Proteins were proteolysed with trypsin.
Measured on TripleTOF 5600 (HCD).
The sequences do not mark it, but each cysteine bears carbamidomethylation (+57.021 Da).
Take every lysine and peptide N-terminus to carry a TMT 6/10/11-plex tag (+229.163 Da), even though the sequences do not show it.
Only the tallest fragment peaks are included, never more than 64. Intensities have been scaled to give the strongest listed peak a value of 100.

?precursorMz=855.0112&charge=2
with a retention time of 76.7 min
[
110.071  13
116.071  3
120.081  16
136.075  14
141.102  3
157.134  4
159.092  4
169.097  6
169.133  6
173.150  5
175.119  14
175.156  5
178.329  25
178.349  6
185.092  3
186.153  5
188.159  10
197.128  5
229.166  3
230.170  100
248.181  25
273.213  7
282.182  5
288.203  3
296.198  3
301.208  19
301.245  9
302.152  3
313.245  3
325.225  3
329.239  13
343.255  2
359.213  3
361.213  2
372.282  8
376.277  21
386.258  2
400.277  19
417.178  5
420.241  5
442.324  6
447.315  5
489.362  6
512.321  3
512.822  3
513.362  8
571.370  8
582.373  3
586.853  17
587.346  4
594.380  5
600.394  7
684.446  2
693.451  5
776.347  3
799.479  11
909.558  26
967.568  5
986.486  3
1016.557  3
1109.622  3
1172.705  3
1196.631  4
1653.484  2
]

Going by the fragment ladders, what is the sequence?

Precursor m/z 855.0112, charge 2+, neutral mass 1708.008 Da.

Stepping through the y ions from the C-terminus, beginning from water plus a proton (19.018):
y1 376.277: +357.259 = K(+229.16)
y2 447.315: +71.038 = A
y3 594.380: +147.065 = F
y4 693.451: +99.071 = V
y(n) 1109.622: +416.171 = a gap of unknown composition
What remains between the final y ion and the whole peptide (MH+)? 599.39 = a gap of unknown composition

b ions read from the N-terminal end; the starting point is a proton (1.007):
b1 301.208: +300.201 = A with the terminal +229.16
b2 400.277: +99.069 = V
b3 513.362: +113.085 = L/I
b4 600.394: +87.032 = S
b(n) 1016.557: +416.163 = a gap of unknown composition

Sequence with mass gaps: AVLS(416.163 Da)VFAK. L = Leu or Ile.

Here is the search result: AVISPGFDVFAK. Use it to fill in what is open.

PGFD accounts for the 416.163 gap (calc. 416.170).
Whole peptide: calculated 1707.997 Da, measured 1708.008.

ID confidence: fairly confident, 90%
Assignments: y1 (376.277), y2 (447.315), y3 (594.380), y4 (693.451), y8 (1109.622), b1 (301.208), b2 (400.277), b3 (513.362), b4 (600.394), b8 (1016.557), a1 (273.213), a2 (372.282), internal PGF (302.152), internal PGFD (417.178), imm F (120.081), tag ion (230.170)